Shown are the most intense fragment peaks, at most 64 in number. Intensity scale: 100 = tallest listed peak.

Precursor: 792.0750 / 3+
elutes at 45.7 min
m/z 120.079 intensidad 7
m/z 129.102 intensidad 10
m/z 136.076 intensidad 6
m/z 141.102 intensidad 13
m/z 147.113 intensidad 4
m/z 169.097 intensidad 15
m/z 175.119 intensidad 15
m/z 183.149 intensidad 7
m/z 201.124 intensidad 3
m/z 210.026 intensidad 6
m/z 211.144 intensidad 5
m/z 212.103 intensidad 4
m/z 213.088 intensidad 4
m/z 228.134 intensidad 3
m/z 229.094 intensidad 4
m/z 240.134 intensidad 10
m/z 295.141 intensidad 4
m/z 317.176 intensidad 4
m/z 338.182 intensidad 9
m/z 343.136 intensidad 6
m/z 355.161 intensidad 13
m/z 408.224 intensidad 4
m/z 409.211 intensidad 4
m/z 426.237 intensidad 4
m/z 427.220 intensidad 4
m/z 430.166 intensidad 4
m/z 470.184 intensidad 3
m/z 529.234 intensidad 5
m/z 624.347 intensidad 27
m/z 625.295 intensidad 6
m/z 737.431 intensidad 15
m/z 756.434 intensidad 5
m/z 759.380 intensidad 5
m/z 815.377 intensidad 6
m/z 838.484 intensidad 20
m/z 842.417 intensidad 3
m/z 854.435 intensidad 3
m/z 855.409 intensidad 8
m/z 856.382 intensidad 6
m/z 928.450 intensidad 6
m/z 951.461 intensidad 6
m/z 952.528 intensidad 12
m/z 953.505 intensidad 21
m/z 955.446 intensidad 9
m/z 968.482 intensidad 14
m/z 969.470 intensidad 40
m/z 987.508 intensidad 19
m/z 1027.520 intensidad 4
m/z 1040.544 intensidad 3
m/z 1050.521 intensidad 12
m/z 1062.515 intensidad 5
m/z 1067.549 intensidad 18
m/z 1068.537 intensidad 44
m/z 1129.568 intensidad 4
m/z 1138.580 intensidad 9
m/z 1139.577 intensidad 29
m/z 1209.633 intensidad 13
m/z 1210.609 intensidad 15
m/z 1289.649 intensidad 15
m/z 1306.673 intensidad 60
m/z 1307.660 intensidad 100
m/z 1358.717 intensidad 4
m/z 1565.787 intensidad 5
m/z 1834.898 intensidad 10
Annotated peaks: 175.119 -> y1, 338.182 -> y2, 624.347 -> y5, 737.431 -> y6, 838.484 -> y7, 953.505 -> y8, 1068.537 -> y9, 1139.577 -> y10, 1210.609 -> y11, 1307.660 -> y12, 211.144 -> b2, 426.237 -> b4, 854.435 -> b10, 968.482 -> b11, 1067.549 -> b12, 1306.673 -> b15, 408.224 -> b4-H2O, 409.211 -> b4-NH3, 951.461 -> b11-NH3, 1050.521 -> b12-NH3, 1289.649 -> b15-NH3, 183.149 -> a2, 141.102 -> PA-CO internal, 169.097 -> PA internal, 201.124 -> LS internal, 212.103 -> PN internal, 229.094 -> GGN internal, 240.134 -> PAA internal, 355.161 -> PAAD internal, 136.076 -> imm. Y
Best hit: LPNTLSGGGGNVPAADN[+0.9840]TLGTKYR
Estimated probability: 90%
Could also be: LPNTLSGGGGNVPAADNTLGTKYR as its M+1 isotope (confidence 5%)
Calculated mass: 2373.1925 Da; Precursor error: +4.5 ppm; Protein match: IPTL-CTERM protein sorting domain-containing protein (MELA_00855, A0A564ZIL9); Protein positions: 150-173; Taxon: Candidatus Methylomirabilis; Observed mass: 2373.203 Da

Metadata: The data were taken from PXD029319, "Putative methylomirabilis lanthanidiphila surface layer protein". Source organism: Candidatus Methylomirabilis lanthanidiphila. The sample: material: enriched S-layer patches from bioreactor enrichment culture; medium: nitrite mineral medium with methane; extract: S-layer enrichment (SDS boiling, ultracentrifugation). Proteolysis was carried out with trypsin. Mass spectrometer used: Q Exactive.